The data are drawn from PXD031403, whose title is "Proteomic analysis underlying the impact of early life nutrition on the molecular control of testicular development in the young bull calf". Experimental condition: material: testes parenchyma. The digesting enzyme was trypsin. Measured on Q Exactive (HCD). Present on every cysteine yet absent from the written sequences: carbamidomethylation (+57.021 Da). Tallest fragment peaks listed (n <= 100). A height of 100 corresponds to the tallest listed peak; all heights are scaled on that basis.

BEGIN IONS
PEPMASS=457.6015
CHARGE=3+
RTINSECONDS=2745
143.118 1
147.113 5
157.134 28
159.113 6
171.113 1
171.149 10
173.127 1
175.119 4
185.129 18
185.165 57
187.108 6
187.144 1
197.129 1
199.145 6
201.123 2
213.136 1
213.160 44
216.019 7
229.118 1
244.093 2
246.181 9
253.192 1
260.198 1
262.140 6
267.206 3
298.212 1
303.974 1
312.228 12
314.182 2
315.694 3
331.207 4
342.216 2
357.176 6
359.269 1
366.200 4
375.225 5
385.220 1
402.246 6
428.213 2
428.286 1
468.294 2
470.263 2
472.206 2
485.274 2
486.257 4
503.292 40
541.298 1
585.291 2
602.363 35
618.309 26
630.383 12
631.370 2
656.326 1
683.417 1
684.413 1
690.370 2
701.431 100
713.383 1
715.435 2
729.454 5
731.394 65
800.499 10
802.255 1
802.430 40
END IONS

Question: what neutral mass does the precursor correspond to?
The value is 1369.783 Da, the product of (m/z − 1.00728) and 3.

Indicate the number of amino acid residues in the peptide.
The peptide has 13 residues.

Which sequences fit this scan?
AISTPIITAQLDK
Est. probability: 98%

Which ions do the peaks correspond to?
* 147.113 = y1
* 262.140 = y2
* 375.225 = y3
* 185.129 = b2
* 470.263 = b5
* 485.274 = y4-H2O
* 486.257 = y4-NH3
* 157.134 = a2

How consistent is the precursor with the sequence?
The calculated m/z comes out at 457.6012, for an error of +0.7 ppm.

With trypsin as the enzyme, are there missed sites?
Missed cleavages: none.